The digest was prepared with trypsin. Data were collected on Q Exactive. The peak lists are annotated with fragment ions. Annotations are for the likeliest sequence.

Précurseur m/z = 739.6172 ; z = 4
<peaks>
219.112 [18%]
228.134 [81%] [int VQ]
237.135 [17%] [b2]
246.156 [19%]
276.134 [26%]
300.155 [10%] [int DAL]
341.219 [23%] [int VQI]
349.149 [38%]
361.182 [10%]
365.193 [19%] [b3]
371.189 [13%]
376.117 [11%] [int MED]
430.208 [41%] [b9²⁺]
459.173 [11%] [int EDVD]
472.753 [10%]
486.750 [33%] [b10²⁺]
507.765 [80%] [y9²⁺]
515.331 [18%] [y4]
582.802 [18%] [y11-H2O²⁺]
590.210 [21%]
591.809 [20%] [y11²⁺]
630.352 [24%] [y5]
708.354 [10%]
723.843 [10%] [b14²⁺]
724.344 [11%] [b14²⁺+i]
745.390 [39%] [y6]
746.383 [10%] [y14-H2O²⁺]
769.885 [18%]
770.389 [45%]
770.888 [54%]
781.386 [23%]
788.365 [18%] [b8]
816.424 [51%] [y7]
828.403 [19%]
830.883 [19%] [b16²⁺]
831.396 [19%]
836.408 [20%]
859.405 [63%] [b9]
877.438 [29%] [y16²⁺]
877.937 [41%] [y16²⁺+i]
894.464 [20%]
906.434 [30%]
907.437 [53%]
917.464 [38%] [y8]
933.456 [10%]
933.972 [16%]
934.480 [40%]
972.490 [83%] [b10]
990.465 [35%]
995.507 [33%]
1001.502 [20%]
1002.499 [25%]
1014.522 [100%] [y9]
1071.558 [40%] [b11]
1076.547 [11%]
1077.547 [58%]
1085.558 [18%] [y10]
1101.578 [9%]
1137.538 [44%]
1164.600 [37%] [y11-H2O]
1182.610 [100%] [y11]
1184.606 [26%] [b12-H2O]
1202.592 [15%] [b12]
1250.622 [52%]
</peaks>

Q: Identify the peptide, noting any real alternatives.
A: VHQPGGPDALVMEDVDLPAPTADDVQIR
Match probability: 99%

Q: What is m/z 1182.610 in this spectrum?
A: Ion: y11. m/z: 1182.610. Corresponds to the last 11 residues (PAPTADDVQIR), charge 1+.

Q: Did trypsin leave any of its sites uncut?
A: None.